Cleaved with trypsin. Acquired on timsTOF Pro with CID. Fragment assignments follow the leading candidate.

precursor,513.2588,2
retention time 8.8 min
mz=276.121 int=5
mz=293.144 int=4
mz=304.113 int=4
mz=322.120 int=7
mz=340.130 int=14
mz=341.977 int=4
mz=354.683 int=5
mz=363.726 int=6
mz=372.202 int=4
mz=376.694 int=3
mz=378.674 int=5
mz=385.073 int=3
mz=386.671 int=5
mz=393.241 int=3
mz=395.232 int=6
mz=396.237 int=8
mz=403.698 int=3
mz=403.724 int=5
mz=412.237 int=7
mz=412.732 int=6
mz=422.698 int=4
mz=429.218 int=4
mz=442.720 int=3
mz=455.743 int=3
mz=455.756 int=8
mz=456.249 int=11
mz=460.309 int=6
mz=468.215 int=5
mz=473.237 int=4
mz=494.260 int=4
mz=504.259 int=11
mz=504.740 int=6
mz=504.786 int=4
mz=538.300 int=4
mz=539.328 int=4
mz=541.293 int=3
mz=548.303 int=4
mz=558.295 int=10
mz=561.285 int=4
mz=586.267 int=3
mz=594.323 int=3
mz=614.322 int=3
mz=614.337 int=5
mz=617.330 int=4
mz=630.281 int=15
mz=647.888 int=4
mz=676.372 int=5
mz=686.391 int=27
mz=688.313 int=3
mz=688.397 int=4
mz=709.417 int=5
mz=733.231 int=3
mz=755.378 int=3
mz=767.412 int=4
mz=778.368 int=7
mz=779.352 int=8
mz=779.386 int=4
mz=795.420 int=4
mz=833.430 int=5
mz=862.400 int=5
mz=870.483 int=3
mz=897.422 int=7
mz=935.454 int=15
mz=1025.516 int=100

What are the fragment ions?
322.120	b3-18
340.130	b3
395.232	y3
455.743	y7^2
468.215	b4
504.259	precursor-18^2
504.740	precursor-17^2
558.295	y4
686.391	y5
778.368	b6
1025.516	precursor

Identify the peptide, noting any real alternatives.
DSHKYFTK (prob. 0.95)

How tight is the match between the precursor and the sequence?
Error in ppm: +5.1 (calculated m/z 513.2562).

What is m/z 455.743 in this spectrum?
m/z 455.743, ion y7^2, the last 7 residues (SHKYFTK), charge 2+.